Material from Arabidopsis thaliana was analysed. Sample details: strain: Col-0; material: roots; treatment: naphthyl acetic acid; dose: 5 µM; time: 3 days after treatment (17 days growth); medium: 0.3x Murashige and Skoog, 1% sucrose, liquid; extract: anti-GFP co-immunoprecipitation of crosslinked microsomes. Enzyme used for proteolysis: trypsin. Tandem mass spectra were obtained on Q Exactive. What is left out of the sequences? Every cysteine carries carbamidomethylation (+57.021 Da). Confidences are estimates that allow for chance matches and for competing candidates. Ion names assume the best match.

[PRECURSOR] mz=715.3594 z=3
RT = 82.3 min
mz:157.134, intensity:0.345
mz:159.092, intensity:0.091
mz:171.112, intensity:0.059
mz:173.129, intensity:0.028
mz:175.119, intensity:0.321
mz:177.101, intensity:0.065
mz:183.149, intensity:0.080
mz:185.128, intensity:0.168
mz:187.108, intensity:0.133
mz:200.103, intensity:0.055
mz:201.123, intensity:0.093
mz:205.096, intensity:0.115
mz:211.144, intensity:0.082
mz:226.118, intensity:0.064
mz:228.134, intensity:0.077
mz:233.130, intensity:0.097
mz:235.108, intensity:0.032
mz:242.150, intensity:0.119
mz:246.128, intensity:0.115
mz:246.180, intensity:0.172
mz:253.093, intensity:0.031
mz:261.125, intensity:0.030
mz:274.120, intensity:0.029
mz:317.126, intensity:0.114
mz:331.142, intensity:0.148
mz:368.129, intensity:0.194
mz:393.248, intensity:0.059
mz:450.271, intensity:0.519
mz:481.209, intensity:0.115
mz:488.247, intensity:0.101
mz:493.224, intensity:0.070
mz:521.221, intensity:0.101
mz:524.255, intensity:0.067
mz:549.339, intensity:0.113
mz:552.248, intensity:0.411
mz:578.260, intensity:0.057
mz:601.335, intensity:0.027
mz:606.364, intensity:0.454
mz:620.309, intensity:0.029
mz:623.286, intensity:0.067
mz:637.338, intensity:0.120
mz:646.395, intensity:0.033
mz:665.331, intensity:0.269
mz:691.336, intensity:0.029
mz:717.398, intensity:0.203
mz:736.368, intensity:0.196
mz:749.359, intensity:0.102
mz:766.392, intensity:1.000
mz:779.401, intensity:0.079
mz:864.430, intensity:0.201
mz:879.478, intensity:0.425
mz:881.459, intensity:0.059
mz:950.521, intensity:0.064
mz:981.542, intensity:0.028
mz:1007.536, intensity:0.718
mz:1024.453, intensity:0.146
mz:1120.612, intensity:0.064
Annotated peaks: 246.180 y2 +VK; 393.248 y3 +F; 450.271 y4 +G; 549.339 y5 +V; 606.364 y6 +G; 766.392 y7 +C; 879.478 y8 +I; 950.521 y9 +A; 1007.536 y10 +G; 1120.612 y11 +L; 185.128 b2 +AL; 242.150 b3 +G; 552.248 b5 +YM(ox); 665.331 b6 +I; 736.368 b7 +A; 864.430 b8 +Q; 1024.453 b9 +C; 749.359 y7-NH3; 488.247 b5-CH4SO; 601.335 b6-CH4SO; 157.134 a2; 524.255 a5; 637.338 a6; 171.112 internal LG; 177.101 internal GF-CO; 200.103 internal AQ; 205.096 internal GF; 233.130 internal M(ox)I-CO; 246.128 internal CL-CO; 261.125 internal M(ox)I; 274.120 internal CL; 317.126 internal CGV; 331.142 internal CLG; 368.129 internal GYM(ox); 481.209 internal LGYM(ox)
Candidate sequences:
1. ALGYM(ox)IAQCLGAICGVGFVK	99%
Modifications: oxidation on M5; Monoisotopic mass: 2143.0628 Da; Bond coverage: 16 of 19; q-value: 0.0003; Order taken from the database: A1-L2, Y4-M5, V19-K20